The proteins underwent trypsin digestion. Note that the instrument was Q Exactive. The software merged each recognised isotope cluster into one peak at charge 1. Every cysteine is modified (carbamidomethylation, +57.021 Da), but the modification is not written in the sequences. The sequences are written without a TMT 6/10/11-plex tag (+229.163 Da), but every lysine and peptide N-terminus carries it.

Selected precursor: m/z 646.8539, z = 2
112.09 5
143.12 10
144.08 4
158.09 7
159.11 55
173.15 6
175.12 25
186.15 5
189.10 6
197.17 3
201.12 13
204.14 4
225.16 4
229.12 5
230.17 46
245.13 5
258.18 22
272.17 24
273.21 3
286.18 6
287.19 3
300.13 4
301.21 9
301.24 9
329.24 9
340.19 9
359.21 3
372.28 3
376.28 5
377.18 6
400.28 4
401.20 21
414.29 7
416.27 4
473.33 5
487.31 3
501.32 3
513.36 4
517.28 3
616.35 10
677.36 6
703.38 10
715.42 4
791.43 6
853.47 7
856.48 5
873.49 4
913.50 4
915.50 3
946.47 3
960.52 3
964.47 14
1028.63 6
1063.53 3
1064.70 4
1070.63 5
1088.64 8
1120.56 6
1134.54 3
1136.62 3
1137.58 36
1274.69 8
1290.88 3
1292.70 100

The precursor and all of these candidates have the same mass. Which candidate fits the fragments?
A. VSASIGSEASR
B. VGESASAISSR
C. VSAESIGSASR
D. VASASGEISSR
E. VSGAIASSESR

Option C: VSAESIGSASR.

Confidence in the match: 99%
Identified fragments: {"imm(R-NH3)": 112.09, "y1-NH3": 158.09, "y1": 175.12, "cleaved tag": 230.17, "y2-NH3": 245.13, "a1": 301.24, "b1": 329.24, "b2": 416.27, "b3": 487.31, "b4": 616.35, "y7": 677.36, "b5": 703.38, "b7": 873.49, "y10-H2O": 946.47, "b8": 960.52, "y10": 964.47, "parent": 1292.70}